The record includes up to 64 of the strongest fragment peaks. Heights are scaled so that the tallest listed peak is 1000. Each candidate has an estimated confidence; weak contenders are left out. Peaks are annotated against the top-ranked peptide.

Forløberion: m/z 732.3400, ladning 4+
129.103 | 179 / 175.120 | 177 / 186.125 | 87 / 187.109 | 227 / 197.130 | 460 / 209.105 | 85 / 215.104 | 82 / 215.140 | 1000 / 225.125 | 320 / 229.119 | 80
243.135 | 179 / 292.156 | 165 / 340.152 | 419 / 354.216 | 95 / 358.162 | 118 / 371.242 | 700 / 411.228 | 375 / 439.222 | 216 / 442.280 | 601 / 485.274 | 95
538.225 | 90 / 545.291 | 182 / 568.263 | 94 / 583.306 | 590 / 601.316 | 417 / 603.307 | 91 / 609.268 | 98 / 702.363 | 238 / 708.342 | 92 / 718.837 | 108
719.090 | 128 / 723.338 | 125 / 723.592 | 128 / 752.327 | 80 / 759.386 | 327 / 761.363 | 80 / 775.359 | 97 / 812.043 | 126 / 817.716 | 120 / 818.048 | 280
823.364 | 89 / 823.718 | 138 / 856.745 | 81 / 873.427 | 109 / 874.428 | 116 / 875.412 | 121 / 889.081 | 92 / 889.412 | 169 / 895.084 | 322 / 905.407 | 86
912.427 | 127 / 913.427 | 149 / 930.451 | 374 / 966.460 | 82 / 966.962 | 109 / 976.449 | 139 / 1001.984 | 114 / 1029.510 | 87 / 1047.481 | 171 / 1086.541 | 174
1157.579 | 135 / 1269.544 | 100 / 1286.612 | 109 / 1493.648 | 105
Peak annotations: 175.120 is y1+; 371.242 is y3+; 186.125 is y3++; 442.280 is y4+; 874.428 is y8+; 966.962 is y19++; 243.135 is b2+; 358.162 is b3+; 354.216 is y3-NH3+; 913.427 is y9-H2O+; 225.125 is b2-H2O+; 340.152 is b3-H2O+; 439.222 is b4-H2O+; 568.263 is b5-H2O+; 905.407 is b8-H2O+; 976.449 is b9-H2O+; 1047.481 is b10-H2O+; 1493.648 is b14-H2O+; 215.140 is a2+; 187.109 is DV-CO internal; 197.130 is PV internal; 209.105 is AH internal; 215.104 is DV internal; 229.119 is LD internal
Match: ELDVEEAHAASTEEKEAGVGNGTC[+57.0215]APVR 0.90
Elemental formula: C119H192N36O48S | Theoretical neutral mass: 2925.3410 Da | Organism: Homo sapiens

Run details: The sample is from Homo sapiens. The peptides result from digestion with trypsin. Fragmentation by HCD.